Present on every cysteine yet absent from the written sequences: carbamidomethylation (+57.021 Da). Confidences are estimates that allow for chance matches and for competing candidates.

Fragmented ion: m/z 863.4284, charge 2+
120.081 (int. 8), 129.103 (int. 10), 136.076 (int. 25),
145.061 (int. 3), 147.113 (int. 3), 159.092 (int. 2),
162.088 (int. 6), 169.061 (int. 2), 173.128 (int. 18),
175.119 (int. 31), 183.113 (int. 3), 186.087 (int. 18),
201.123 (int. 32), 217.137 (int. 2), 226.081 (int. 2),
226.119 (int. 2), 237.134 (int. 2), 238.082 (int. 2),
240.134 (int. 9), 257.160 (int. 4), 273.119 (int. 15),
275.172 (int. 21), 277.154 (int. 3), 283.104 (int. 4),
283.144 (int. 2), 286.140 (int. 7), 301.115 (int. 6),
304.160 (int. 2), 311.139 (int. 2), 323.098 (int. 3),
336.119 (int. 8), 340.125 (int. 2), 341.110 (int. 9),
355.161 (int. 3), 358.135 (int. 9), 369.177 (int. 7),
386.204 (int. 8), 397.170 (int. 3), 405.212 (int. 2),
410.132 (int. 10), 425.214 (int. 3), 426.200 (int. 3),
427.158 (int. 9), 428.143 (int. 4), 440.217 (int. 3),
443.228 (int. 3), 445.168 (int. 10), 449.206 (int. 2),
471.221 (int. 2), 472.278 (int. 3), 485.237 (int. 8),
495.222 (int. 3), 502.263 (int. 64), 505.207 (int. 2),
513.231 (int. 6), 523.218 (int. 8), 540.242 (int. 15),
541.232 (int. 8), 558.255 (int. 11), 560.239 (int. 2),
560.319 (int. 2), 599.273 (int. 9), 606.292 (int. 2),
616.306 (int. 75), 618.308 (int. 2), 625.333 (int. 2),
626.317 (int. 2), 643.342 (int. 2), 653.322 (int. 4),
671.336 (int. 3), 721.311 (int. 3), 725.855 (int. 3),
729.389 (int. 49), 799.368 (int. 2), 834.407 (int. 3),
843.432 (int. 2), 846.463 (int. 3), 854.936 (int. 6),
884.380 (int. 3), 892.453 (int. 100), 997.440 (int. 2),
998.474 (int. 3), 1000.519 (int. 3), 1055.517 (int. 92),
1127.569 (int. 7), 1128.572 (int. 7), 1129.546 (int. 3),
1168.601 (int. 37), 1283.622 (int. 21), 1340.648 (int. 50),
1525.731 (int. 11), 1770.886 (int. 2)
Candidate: LSGQGDLYYINPTER
Estimated probability: 0.99
Mods: none
Chemical formula: C76H116N20O26
Backbone bonds with an ion: 12 of 14
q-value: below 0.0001
Neutral mass: 1724.842 Da
Matched peaks: y1 +R = 175.119, y2 +E = 304.160, y3 +T = 405.212, y4 +P = 502.263, y5 +N = 616.306, y6 +I = 729.389, y7 +Y = 892.453, y8 +Y = 1055.517, y9 +L = 1168.601, y10 +D = 1283.622, y11 +G = 1340.648, y13 +GQ = 1525.731, b2 +LS = 201.123, b4 +GQ = 386.204, b5 +G = 443.228, b6 +D = 558.255, b7 +L = 671.336, b8 +Y = 834.407, y4-NH3 = 485.237, y5-NH3 = 599.273, y12-H2O^2+ = 725.855, b2-H2O = 183.113, b3-H2O = 240.134, b4-NH3 = 369.177, b5-H2O = 425.214, b5-NH3 = 426.200, b6-H2O = 540.242, b7-H2O = 653.322, a2 = 173.128, a7 = 643.342, int. SG = 145.061, int. GQ = 186.087, int. SGQ = 273.119, int. LY = 277.154, int. GDL = 286.140, int. QGD = 301.115, int. GQGD = 358.135, int. LYY = 440.217, int. GDLY = 449.206, imm Y = 136.076

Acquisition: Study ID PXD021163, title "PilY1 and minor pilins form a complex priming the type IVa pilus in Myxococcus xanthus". Organism of origin: Myxococcus xanthus DK 1622. The sample: strain: DK1622 derivative. The enzyme used for digestion was trypsin. Acquired on Q Exactive.